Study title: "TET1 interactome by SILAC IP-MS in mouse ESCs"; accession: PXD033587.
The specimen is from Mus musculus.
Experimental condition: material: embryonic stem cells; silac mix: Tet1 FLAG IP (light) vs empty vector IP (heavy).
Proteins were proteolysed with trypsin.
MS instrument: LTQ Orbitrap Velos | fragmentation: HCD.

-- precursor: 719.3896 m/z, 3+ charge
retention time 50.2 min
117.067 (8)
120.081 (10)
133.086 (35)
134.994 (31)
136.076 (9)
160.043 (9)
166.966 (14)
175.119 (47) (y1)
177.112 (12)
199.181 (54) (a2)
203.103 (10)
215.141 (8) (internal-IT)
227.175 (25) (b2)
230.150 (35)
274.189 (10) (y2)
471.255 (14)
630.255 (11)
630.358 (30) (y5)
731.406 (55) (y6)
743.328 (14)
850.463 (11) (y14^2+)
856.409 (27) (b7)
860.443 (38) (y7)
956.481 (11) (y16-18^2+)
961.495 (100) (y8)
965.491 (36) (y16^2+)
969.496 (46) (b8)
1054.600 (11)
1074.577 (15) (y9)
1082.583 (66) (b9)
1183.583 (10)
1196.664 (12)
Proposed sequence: LLDDNRELLITETQEVVR
Confidence in the match: firm
Molecular formula: C92H158N26O33
Theoretical neutral mass: 2155.1485 Da
Intensity explained: 70%
Bond coverage: 11 of 17
Observed mass: 2155.147 Da
Order not fixed by the main ion series: N5-E7, Q14-V16